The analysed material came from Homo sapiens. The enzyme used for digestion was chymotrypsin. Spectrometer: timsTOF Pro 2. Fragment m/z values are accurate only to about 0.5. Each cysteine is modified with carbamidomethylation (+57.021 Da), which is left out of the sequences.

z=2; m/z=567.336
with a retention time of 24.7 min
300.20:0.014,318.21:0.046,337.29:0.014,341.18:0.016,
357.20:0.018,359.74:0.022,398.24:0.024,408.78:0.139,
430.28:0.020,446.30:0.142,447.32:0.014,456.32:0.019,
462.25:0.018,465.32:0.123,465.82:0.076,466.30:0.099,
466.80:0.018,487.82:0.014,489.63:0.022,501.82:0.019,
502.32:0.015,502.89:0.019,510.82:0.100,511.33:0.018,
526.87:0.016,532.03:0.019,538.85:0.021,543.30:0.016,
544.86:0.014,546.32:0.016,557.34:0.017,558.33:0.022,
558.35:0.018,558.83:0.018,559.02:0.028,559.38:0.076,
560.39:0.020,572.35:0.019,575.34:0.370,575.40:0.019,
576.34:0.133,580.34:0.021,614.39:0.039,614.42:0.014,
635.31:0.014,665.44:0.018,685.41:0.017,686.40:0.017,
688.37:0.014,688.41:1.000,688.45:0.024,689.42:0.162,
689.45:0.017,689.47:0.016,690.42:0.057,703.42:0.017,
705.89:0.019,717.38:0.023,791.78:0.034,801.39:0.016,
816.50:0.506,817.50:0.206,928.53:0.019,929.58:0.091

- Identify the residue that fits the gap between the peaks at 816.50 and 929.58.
  The residue mass of leucine or isoleucine (L/I) is 113.08, which matches the gap of 113.08.

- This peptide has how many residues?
  A total of 10 residues.

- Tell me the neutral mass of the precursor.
  1132.657 Da, from (m/z − 1.00728) × 2.

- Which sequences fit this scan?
  GFIKLESRAL
Certainty: 0.99
Other candidates: n/a

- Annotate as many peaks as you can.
  b3 318.21; y7 2+ 408.78; y4 or b4 446.30; y8 2+ 465.32; y9 2+ 538.85; b5 559.38; b5 M+1 560.39; y5 575.34; y6 688.41; y7 816.50; y7 M+1 817.50; y8 929.58

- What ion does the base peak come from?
  m/z 688.41 is due to y6, that is, the last 6 residues (LESRAL), charge 1+.

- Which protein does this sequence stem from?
  Splicing factor, proline- and glutamine-rich (SFPQ, P23246), residues 335 to 344.